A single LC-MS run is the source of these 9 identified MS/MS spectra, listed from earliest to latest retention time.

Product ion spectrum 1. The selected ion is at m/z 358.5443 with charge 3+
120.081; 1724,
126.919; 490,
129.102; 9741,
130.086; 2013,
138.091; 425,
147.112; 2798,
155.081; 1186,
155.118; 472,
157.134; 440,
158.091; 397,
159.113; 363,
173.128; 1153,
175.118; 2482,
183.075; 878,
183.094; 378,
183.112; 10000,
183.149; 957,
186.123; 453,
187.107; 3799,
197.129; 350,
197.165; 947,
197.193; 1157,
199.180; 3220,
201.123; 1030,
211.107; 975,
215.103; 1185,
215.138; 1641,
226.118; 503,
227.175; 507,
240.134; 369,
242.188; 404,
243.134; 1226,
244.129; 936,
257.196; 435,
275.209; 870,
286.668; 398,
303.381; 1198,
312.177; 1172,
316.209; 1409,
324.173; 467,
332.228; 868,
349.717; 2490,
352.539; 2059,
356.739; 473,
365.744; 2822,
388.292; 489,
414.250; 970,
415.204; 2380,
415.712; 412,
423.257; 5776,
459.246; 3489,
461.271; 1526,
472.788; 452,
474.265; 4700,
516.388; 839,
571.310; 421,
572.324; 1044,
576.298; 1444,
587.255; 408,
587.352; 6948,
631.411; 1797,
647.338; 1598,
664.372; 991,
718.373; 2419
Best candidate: EVDVDKLKK
Est. probability: 99%
Monoisotopic mass: 1072.6128 Da
Error: -1.6 ppm
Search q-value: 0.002
Residues the ladder does not order: none
Marked peaks: y1-H2O at 129.10, y7++ at 423.26, y6++ at 365.74, y1 at 147.11, parent-H2O+++ at 352.54, y1-NH3 at 130.09, y5 at 631.41, y5++ at 316.21, a2 at 201.12, b2-H2O at 211.11, y7-H2O++ at 414.25, y2 at 275.21, y4 at 516.39, y3 at 388.29, y6-H2O++ at 356.74, y8++ at 472.79, y2-H2O at 257.20
Looks chimeric with: LLEAADEGKK, charge 3, m/z 358.53; its peaks: b2 at 227.18, y3 at 332.23, y4 at 461.27, y5 at 576.30, y6 at 647.34, y7 at 718.37

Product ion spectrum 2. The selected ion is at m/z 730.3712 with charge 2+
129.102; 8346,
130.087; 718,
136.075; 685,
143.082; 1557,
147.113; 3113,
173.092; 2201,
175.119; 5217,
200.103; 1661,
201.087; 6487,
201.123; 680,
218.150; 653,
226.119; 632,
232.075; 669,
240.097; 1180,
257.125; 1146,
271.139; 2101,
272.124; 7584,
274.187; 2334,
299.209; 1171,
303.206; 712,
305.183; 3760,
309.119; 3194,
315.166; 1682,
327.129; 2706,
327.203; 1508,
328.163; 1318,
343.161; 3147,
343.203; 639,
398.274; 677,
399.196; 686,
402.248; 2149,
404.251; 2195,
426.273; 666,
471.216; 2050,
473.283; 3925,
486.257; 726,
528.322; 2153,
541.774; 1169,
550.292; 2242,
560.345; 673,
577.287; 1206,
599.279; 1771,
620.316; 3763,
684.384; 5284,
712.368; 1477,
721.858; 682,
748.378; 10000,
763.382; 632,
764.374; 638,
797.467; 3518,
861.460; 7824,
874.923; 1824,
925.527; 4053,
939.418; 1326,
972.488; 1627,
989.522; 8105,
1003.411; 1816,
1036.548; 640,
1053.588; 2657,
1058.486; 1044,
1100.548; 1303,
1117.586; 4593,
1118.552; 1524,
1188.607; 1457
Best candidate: AEAAQQIQM[+15.9949]AQVR
Est. probability: 99%
Monoisotopic mass: 1458.7249 Da
Error: +2.0 ppm
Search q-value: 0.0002
Residues the ladder does not order: A1-E2
Marked peaks: y6 at 748.38, y8 at 989.52, y7 at 861.46, b3 at 272.12, b2 at 201.09, y1 at 175.12, y9 at 1117.59, y8-CH4SO at 925.53, y4 at 473.28, y5 at 620.32, y7-CH4SO at 797.47, b4 at 343.16, y2 at 274.19, a2 at 173.09, y3 at 402.25, int. AAQ at 271.14, b5 at 471.22, b6 at 599.28, a4 at 315.17, int. AQ at 200.10, y8-NH3 at 972.49, int. AA at 143.08, b7 at 712.37, y10 at 1188.61, int. AQQ at 328.16, y9-NH3 at 1100.55, int. QQ at 257.13, b10 at 1058.49, int. AAQQ at 399.20, parent-NH3++ at 721.86

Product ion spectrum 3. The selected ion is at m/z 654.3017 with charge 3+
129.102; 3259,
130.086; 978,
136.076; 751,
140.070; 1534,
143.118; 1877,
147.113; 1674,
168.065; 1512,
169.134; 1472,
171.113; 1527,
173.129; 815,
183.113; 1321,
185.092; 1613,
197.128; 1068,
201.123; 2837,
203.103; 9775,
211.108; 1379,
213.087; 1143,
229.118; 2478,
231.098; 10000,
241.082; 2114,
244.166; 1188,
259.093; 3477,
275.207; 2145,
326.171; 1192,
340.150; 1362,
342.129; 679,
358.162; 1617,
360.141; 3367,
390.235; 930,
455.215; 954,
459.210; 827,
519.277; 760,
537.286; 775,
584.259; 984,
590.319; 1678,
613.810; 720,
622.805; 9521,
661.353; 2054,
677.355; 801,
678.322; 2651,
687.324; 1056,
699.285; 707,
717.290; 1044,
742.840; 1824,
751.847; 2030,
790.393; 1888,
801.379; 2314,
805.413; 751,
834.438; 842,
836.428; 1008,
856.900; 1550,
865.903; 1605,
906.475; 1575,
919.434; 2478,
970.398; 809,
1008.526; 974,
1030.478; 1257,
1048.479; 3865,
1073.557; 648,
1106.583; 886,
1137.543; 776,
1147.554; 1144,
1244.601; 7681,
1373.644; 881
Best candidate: TEEVEEPVEEEAAEDKK
Est. probability: 99%
Monoisotopic mass: 1959.8797 Da
Error: +1.8 ppm
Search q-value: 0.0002
Residues the ladder does not order: T1-E2
Marked peaks: b2 at 231.10, a2 at 203.10, y11++ at 622.81, y11 at 1244.60, y9 at 1048.48, int. EE at 259.09, b3 at 360.14, y1-H2O at 129.10, int. EV-CO at 201.12, y12-H2O++ at 678.32, int. EV at 229.12, y8 at 919.43, y14++ at 801.38, y2 at 275.21, int. EE-H2O at 241.08, y6 at 661.35, y13++ at 751.85, y7 at 790.39, y13-H2O++ at 742.84, y5 at 590.32, y1 at 147.11, int. EEV at 358.16, y15++ at 865.90, y15-H2O++ at 856.90, int. PV-CO at 169.13, int. EV-H2O at 211.11, int. EEV-H2O at 340.15, y9-H2O at 1030.48, int. EPV at 326.17, y10 at 1147.55, b2-H2O at 213.09, int. PV at 197.13, y12++ at 687.32, b6 at 717.29, int. PVEEE at 584.26, y1-NH3 at 130.09, int. VEEP at 455.22, y3 at 390.24, y12 at 1373.64, b4 at 459.21, y4 at 519.28, b6-H2O at 699.29, b3-H2O at 342.13

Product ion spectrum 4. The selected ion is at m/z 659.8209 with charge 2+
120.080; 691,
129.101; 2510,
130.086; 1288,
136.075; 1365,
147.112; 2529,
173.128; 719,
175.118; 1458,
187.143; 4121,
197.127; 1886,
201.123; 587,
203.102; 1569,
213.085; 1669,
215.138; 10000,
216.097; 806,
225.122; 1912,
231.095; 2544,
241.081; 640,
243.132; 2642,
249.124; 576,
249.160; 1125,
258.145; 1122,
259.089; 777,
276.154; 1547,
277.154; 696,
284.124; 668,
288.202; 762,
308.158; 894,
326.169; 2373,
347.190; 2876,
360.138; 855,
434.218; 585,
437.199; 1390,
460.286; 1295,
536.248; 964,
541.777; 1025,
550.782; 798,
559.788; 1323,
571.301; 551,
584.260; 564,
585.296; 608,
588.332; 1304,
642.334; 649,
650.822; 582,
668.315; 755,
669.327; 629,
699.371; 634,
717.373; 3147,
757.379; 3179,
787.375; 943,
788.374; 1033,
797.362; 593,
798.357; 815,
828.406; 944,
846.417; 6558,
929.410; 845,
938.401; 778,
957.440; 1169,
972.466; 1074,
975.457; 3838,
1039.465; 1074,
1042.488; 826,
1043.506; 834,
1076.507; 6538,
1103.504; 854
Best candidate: ELTEEEQLAEK
Est. probability: 99%
Monoisotopic mass: 1317.6300 Da
Error: -2.1 ppm
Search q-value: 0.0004
Residues the ladder does not order: E1-L2, Q7-L8
Marked peaks: a2 at 215.14, y7 at 846.42, y9 at 1076.51, y8 at 975.46, y6 at 717.37, y3 at 347.19, b2 at 243.13, int. TE at 231.10, y1 at 147.11, y1-H2O at 129.10, b3-H2O at 326.17, b2-H2O at 225.12, int. TE-H2O at 213.09, int. TE-CO at 203.10, y2 at 276.15, y5 at 588.33, y1-NH3 at 130.09, y8-H2O at 957.44, y2-H2O at 258.15, y7-H2O at 828.41, int. TEE at 360.14, int. EE at 259.09, int. EE-H2O at 241.08, y6-H2O at 699.37, y5-NH3 at 571.30

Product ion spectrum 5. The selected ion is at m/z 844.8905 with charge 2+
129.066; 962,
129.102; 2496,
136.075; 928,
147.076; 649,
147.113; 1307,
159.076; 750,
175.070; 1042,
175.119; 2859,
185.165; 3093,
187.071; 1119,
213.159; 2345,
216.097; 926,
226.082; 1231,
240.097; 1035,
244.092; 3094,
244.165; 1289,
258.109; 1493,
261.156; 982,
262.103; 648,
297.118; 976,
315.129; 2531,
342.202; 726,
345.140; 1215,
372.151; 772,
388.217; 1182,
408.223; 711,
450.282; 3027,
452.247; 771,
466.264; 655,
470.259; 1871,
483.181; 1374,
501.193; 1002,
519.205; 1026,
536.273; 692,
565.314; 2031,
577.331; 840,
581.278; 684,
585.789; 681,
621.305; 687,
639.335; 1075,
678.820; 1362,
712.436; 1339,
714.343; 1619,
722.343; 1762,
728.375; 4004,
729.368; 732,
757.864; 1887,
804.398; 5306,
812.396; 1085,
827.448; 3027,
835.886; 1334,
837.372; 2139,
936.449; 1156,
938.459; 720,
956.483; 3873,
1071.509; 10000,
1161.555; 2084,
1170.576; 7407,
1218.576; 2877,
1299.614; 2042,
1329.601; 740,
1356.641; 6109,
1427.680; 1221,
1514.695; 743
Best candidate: SSSAGEVDEVYDFKR
Est. probability: 99%
Monoisotopic mass: 1687.7689 Da
Error: -1.5 ppm
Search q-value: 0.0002
Residues the ladder does not order: F13-K14
Marked peaks: y8 at 1071.51, y9 at 1170.58, y11 at 1356.64, y5 at 728.38, y7 at 956.48, b3-H2O at 244.09, y3 at 450.28, y6 at 827.45, y1 at 175.12, b4-H2O at 315.13, y10 at 1299.61, y4 at 565.31, y13++ at 757.86, y12++ at 714.34, int. AGE at 258.11, y11++ at 678.82, parent-H2O++ at 835.89, y12 at 1427.68, int. SAGE at 345.14, int. GE at 187.07, b2 at 175.07, int. AGE-H2O at 240.10, b6 at 519.21, b6-H2O at 501.19, int. AG at 129.07, imm(Y) at 136.08, int. SAG at 216.10, b5-H2O at 372.15, int. SA at 159.08, y9++ at 585.79, a2 at 147.08, b3 at 262.10

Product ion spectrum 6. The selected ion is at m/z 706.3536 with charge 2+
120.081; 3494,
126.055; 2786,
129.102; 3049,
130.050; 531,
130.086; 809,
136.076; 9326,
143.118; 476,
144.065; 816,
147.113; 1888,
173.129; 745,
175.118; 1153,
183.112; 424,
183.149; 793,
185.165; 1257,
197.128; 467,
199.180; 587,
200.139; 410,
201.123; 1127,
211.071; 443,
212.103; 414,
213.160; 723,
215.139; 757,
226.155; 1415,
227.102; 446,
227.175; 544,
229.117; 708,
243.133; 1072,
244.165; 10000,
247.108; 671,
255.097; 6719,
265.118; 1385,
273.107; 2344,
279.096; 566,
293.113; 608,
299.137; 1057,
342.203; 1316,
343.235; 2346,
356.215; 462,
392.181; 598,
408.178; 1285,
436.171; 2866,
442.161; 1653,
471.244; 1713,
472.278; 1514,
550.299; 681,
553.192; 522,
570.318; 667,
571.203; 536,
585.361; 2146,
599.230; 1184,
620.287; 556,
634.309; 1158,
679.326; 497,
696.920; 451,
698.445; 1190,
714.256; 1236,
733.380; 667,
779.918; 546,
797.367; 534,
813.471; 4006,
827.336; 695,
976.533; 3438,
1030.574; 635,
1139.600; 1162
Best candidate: [+42.0106]-TEYYDILEVPK
Est. probability: 99%
Monoisotopic mass: 1410.6919 Da
Error: +0.6 ppm
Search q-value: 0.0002
Residues the ladder does not order: none
Marked peaks: y2 at 244.17, imm(Y) at 136.08, b2-H2O at 255.10, y7 at 813.47, y8 at 976.53, y1-H2O at 129.10, b3 at 436.17, y3 at 343.24, b2 at 273.11, y5 at 585.36, y1 at 147.11, int. DILE at 471.24, int. YYD at 442.16, y4 at 472.28, y2-H2O at 226.16, int. EY-CO at 265.12, int. DIL at 342.20, a3 at 408.18, b5 at 714.26, y6 at 698.45, b4 at 599.23, y9 at 1139.60, int. DI-CO at 201.12, int. LE at 243.13, b1 at 144.07, y1-NH3 at 130.09, int. LE-CO at 215.14, int. DI at 229.12, b6 at 827.34, int. EY at 293.11, int. YDI at 392.18, int. IL-CO at 199.18, int. YD at 279.10, int. IL at 227.18, int. EYYD at 571.20, int. VP at 197.13, int. ILE at 356.22

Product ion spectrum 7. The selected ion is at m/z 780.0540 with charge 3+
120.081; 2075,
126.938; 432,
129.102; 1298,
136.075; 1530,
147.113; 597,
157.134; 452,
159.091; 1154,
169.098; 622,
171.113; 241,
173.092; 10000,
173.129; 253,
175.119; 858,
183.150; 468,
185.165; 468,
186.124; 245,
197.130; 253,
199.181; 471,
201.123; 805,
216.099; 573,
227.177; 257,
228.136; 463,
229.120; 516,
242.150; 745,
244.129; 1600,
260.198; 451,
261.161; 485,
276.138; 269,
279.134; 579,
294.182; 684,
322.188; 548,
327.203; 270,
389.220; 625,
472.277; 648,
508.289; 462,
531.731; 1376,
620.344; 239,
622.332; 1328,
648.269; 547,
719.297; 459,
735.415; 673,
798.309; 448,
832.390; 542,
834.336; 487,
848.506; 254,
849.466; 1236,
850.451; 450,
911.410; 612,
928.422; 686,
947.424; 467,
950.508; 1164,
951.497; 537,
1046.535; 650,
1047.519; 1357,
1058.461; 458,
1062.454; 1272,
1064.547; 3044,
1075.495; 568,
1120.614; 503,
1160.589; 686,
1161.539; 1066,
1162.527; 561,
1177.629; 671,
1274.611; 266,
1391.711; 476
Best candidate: M[+15.9949]KEDQWLDVINTNLNSVFR
Est. probability: 99%
Monoisotopic mass: 2337.1423 Da
Error: -0.9 ppm
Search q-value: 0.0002
Residues the ladder does not order: M1-K2, E3-Q5, S16-V17
Marked peaks: y9 at 1064.55, imm(F) at 120.08, b8++ at 531.73, y9-NH3 at 1047.52, y5 at 622.33, b8 at 1062.45, y7 at 849.47, y8 at 950.51, imm(W) at 159.09, b9 at 1161.54, y1 at 175.12, int. LD-CO at 201.12, y10-NH3 at 1160.59, y6 at 735.42, y10 at 1177.63, y9-H2O at 1046.54, int. NT at 216.10, y2 at 322.19, b5 at 648.27, int. LD at 229.12, b6 at 834.34, y12 at 1391.71, b7 at 947.42, int. IN at 228.14, y4 at 508.29, int. VIN at 327.20, b2 at 276.14, b10 at 1274.61

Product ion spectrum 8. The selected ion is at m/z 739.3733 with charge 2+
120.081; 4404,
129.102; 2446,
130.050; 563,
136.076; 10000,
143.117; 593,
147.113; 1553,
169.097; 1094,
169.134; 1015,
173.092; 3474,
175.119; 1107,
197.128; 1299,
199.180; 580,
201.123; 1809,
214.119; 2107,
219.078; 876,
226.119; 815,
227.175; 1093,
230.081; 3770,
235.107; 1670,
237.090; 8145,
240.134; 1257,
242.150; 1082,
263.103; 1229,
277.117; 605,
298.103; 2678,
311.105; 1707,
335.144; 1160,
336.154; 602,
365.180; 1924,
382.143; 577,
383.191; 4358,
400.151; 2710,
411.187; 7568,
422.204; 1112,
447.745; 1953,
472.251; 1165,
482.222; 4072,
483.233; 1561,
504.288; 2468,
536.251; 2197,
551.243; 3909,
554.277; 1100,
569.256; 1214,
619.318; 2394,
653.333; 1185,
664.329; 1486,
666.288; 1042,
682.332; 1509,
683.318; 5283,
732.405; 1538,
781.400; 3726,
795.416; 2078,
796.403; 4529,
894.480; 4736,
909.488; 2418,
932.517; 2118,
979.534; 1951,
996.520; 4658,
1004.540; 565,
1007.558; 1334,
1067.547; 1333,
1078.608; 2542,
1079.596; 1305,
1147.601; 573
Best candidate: [-17.0265]-QGELASLIFNM[+15.9949]QK
Est. probability: 99%
Monoisotopic mass: 1476.7283 Da
Error: +2.6 ppm
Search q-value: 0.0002
Residues the ladder does not order: Q1-E3, M11-Q12
Marked peaks: b4 at 411.19, y5 at 683.32, y8 at 996.52, y6 at 796.40, imm(F) at 120.08, a4 at 383.19, b5 at 482.22, b6-H2O at 551.24, b3 at 298.10, y1-H2O at 129.10, y7 at 909.49, y5-CH4SO at 619.32, y4 at 536.25, y8-CH4SO at 932.52, b8 at 795.42, y1 at 147.11, y6-CH4SO at 732.41, b7 at 682.33, b7-H2O at 664.33, y9 at 1067.55, b6 at 569.26, y4-CH4SO at 472.25, y3 at 422.20, y5-NH3 at 666.29

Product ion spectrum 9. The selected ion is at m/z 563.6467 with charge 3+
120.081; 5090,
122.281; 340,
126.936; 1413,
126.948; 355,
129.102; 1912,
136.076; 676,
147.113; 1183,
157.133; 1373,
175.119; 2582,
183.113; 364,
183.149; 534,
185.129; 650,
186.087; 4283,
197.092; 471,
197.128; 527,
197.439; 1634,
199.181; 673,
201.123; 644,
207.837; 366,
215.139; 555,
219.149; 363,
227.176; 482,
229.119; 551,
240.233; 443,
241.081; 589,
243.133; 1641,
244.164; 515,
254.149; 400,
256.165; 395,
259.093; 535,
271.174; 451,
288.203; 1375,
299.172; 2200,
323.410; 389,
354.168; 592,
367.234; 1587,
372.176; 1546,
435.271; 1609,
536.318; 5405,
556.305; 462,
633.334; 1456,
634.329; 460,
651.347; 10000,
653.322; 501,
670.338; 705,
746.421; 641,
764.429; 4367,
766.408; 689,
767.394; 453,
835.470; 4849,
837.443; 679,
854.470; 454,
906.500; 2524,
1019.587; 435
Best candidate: ANLIEELAALDTFLR
Est. probability: 99%
Monoisotopic mass: 1687.9145 Da
Error: +2.2 ppm
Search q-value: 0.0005
Residues the ladder does not order: A1-N2, I4-E6
Marked peaks: y5 at 651.35, y4 at 536.32, imm(F) at 120.08, y7 at 835.47, y6 at 764.43, b2 at 186.09, y1 at 175.12, y8 at 906.50, b3 at 299.17, int. IE at 243.13, y3 at 435.27, int. IEE at 372.18, y5-H2O at 633.33, y2 at 288.20, int. LA-CO at 157.13, b6 at 670.34, b8-NH3 at 837.44, int. LI-CO at 199.18, int. LA at 185.13, int. LD-CO at 201.12, y6-H2O at 746.42, int. IEE-H2O at 354.17, int. EE-H2O at 241.08, int. IE-CO at 215.14, int. LD at 229.12, int. EE at 259.09, int. LI at 227.18, b8 at 854.47, a3 at 271.17, y9 at 1019.59, int. LAA at 256.17

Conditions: Proteins were digested with trypsin. Fragmentation method: HCD.